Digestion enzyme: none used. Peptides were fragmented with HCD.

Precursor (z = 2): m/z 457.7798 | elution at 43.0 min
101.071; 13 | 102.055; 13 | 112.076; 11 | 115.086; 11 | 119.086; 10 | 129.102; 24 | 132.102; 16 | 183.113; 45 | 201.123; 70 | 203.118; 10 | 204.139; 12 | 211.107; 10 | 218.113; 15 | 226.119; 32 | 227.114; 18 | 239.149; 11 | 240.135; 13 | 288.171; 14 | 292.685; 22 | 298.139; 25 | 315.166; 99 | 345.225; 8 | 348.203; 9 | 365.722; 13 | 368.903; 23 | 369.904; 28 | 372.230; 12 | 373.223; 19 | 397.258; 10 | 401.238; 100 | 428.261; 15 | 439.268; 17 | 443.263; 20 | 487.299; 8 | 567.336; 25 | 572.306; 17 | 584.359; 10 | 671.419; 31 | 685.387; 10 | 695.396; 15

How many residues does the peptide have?
A total of 8 residues.

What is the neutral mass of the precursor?
First m/z − 1.00728, then × 2: 913.545 Da.

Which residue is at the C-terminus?
That is leucine or isoleucine (L/I).

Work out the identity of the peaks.
y1 +L: 132.10
y4 +RQA: 487.30
y6 +AL: 671.42
b4: 428.26
b5 +R: 584.36
b5++: 292.69
b2-NH3: 227.11
b5-NH3: 567.34
b6-NH3: 695.40
b6-NH3++: 348.20
imm(Q): 101.07

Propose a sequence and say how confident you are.
SRALRQAL (confidence 0.95)